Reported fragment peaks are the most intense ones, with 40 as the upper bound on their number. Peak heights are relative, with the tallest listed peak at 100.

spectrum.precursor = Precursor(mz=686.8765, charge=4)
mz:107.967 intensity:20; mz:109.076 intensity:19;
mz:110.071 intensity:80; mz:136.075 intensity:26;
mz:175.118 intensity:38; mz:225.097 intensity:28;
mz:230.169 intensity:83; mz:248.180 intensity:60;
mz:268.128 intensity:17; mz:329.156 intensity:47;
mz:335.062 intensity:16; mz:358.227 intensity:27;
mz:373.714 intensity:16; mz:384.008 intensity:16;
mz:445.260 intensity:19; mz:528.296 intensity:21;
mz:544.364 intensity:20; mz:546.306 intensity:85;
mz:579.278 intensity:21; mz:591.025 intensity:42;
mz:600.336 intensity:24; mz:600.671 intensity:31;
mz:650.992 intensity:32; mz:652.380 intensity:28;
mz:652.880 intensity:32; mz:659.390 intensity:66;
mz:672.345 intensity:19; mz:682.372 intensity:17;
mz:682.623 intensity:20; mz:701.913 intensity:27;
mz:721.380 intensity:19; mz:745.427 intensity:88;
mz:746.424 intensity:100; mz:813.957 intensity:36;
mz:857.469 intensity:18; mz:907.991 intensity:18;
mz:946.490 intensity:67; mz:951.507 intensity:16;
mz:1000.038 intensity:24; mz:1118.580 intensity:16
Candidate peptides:
1) (+229.16)-QSTISPSTSHSVK(+229.16)PQSVTTASR, probability 0.99
Mods: a TMT 6/10/11-plex tag on the N-terminus and a TMT 6/10/11-plex tag on K13 | Calculated mass: 2743.4870 Da | Bond coverage: 15 of 21 | Observed mass: 2743.477 Da | Order not fixed by the main ion series: P14-Q15, S16-S21
Annotation: 110.071 = Imm-H, 175.118 = y1, 225.097 = internal-SH, 230.169 = intact tag, 358.227 = b1, 445.260 = b2, 528.296 = b3-H2O, 544.364 = internal-SVK(+229.16), 546.306 = b3, 600.336 = b13 3+, 600.671 = b13 3+ 13C, 652.380 = y10 2+, 652.880 = y10 2+ 13C, 659.390 = b4, 682.372 = parent-H2O 4+, 682.623 = parent-NH3 4+, 701.913 = y11 2+, 721.380 = y7, 745.427 = y12 2+, 746.424 = b5, 813.957 = y13 2+, 857.469 = y14 2+, 907.991 = y15 2+, 946.490 = y9, 951.507 = y16 2+, 1000.038 = y17 2+, 1118.580 = b9

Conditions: This sample is of Mus musculus origin. Sample conditions: material: CD4+ T cell blasts; extract: streptavidin affinity purification; mixed: p110δ-AviTag vs control pull-down, unstimulated vs TCR-stimulated. Proteolysis was carried out with trypsin. Instrument = Q Exactive Plus; fragmentation = HCD.